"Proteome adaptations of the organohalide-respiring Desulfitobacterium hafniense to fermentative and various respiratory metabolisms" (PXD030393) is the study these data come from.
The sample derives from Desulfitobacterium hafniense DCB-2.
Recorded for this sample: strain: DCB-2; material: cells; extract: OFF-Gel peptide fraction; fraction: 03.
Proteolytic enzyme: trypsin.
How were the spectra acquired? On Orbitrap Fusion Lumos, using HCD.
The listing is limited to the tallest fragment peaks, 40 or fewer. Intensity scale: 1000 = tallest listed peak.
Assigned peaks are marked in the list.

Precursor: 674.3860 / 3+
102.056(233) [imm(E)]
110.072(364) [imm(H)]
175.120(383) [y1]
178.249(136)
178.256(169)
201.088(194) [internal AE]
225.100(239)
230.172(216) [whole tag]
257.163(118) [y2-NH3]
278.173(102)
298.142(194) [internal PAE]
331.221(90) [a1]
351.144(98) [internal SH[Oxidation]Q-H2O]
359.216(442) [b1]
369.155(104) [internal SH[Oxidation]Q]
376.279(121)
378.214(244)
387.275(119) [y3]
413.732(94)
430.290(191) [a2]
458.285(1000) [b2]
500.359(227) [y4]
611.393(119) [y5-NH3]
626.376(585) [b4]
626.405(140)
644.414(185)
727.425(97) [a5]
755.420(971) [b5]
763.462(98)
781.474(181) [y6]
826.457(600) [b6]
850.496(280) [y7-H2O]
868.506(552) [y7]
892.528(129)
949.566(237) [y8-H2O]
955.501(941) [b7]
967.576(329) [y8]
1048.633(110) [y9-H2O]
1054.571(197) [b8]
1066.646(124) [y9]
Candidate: [TMT6plex]-EVPAEAEVVSH[Oxidation]QLLVR
Conf.: low, 55%